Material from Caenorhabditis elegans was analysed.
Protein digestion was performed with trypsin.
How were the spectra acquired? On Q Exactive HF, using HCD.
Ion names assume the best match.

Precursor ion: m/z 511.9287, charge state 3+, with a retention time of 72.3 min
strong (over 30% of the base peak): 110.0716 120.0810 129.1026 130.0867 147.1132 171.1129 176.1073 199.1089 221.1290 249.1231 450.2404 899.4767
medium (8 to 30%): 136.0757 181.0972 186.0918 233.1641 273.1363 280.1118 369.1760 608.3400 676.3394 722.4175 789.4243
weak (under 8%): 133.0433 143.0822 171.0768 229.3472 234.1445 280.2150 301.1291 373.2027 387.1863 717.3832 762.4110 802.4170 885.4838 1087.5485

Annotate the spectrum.
147.1132: y1 +K | 608.3400: y5 | 373.2027: y6^2+ +H | 802.4170: y7 +G | 899.4767: y8 +P | 450.2404: y8^2+ | 1087.5485: y10 +ST | 249.1231: b2 +FT | 129.1026: y1-18 | 130.0867: y1-17 | 221.1290: a2 | 171.1129: int(TP-28) | 181.0972: int(TP-18) | 199.1089: int(TP) | 387.1863: int(TPTS) | 110.0716: immonium H | 120.0810: immonium F

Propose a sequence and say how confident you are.
FTPTSTPGHFQSVK (0.99)

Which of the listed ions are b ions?
b2.